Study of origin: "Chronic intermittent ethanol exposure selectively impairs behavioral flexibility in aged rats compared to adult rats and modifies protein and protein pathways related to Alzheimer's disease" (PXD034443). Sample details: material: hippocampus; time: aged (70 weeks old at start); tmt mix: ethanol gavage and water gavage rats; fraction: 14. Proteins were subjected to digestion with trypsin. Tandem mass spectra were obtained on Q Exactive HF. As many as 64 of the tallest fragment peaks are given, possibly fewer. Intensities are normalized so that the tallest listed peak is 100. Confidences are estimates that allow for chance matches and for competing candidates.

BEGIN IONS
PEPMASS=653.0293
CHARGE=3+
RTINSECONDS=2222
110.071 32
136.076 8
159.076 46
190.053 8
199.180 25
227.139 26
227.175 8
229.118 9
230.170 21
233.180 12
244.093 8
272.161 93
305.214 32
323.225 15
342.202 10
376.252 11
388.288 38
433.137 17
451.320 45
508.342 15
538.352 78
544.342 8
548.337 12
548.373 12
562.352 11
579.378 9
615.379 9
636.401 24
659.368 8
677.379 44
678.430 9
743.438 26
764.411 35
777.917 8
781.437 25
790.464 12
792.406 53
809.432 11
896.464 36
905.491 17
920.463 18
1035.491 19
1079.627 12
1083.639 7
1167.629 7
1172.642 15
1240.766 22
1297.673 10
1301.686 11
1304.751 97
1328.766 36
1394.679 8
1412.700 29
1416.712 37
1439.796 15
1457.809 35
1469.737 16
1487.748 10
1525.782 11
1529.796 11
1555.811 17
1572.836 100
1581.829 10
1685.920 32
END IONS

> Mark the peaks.
b2 = 159.08; b3 = 272.16; intact tag = 305.21; internal LID = 342.20; y1 = 451.32; y2 = 538.35; internal DEK[+304.2071]-H2O = 659.37; internal DEK[+304.2071] = 677.38; y4-NH3 = 764.41; y8-H2O^2 = 777.92; y4 = 781.44; internal IDEK[+304.2071] = 790.46; internal DEK[+304.2071]D = 792.41; y5 = 896.46; y6 = 1328.77; y7-H2O = 1439.80; y7 = 1457.81; y8-NH3 = 1555.81; y8 = 1572.84; y9 = 1685.92

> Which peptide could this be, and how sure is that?
1. SALIDEK[+304.2071]DQDSK[+304.2071] (confidence 99%)

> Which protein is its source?
Glutaredoxin-related protein 5, mitochondrial (Glrx5, D4ADD7), residues 203 to 214.

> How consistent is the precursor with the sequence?
The deviation from the calculated m/z of 653.0293 is 0.0 ppm.